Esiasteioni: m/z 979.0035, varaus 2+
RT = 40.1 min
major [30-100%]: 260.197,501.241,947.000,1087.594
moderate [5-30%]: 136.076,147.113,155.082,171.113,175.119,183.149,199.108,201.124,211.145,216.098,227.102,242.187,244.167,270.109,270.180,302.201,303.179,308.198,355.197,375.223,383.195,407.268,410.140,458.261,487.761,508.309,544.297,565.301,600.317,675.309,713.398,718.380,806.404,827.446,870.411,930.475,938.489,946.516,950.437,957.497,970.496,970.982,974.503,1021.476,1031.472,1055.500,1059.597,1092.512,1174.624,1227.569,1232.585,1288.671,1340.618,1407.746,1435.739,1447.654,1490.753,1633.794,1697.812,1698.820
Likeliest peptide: RAGTDVINFLSNFM[+15.9949]DLK
Probability: 90%
Alternative assignments: -
PTMs: oxidation on M14
Molecular formula: C86H137N23O27S
Error: +7.6 ppm
Intensity explained: 61%
Bond coverage: 12 of 16
Observed mass: 1955.992 Da
Order not shown by the fragments: R1-D5
Identified fragments: precursor-CH4SO 2+ at 947.000, y2 at 260.197, b5 at 501.241, b10 at 1087.594, b15-CH4SO at 1633.794, b9 at 974.503, y1 at 147.113, b8 at 827.446, b7 at 713.398, b12 at 1288.671, a13 at 1407.746, b11 at 1174.624, y3 at 375.223, a10 at 1059.597, precursor-NH3 2+ at 970.496, b13 at 1435.739, a9 at 946.516, b6 at 600.317, y4-CH4SO at 458.261, b15 iso1 at 1698.820, y7 at 870.411, y7-CH4SO at 806.404, y10-NH3 at 1227.569, b15 at 1697.812, b9 2+ at 487.761, internal FM[+15.9949]D at 410.140, y2-H2O at 242.187, b13 2+ at 718.380, b9-NH3 at 957.497, b10 2+ at 544.297

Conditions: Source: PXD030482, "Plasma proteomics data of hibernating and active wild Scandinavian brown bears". Sample source (organism): Ursus arctos arctos. Experimental condition: material: blood plasma (EDTA); extract: 50K MWCO filter permeate. Proteolytic enzyme: trypsin. Data were collected with HCD fragmentation on Q Exactive HF.